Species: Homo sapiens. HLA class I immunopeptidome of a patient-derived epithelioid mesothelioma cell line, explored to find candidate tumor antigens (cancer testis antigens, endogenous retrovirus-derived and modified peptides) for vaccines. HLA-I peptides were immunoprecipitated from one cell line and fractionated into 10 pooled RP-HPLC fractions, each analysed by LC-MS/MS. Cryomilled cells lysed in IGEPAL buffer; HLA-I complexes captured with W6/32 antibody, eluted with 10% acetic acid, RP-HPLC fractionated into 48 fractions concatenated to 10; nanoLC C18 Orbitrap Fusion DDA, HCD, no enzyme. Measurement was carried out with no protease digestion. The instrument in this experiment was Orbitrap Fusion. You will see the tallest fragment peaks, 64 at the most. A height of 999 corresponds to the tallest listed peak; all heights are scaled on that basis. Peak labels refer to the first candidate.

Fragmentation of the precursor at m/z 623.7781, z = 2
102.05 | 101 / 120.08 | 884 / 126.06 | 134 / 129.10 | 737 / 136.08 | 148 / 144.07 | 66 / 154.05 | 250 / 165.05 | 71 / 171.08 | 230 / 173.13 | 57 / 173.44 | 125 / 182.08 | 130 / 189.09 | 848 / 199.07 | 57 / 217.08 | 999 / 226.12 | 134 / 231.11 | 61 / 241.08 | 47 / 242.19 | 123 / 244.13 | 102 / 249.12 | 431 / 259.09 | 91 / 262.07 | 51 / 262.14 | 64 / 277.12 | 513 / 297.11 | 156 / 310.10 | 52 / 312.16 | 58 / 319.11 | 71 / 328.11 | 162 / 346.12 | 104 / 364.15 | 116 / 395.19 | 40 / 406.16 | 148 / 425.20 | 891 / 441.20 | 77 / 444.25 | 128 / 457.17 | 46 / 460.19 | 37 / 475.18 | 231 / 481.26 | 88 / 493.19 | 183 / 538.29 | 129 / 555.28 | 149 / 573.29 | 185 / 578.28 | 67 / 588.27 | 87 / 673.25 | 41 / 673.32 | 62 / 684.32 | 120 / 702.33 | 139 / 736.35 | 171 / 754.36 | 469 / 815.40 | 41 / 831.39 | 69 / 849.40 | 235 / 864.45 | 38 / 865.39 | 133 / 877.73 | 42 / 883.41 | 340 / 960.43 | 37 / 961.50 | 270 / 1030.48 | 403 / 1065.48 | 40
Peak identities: y1 +Y (182.08), y2 +D (297.11), y3 +K (425.20), y4 +I (538.29), y6 +ES (754.36), y7 +E (883.41), y8 +F (1030.48), b2 +SE (217.08), b3 +F (364.15), b4 +E (493.19), b9 (1065.48), y6-H2O (736.35), y7-H2O (865.39), b2-H2O (199.07), b4-H2O (475.18), a2 (189.09), internal-EE-H2O (241.08), internal-IK (242.19), internal-KD (244.13), internal-EF-CO (249.12), internal-EE (259.09), internal-EF (277.12), internal-EFE (406.16), internal-SIKD (444.25), imm E (102.05), imm F (120.08), imm Y (136.08)
Shortlist:
1. SEFEESIKDY	confident, 99%
Chemical formula: C55H79N11O22
Protein: Kinesin-like protein KIF20B (KIF20B, Q96Q89)
Residues: 247-256
Protein's organism: Homo sapiens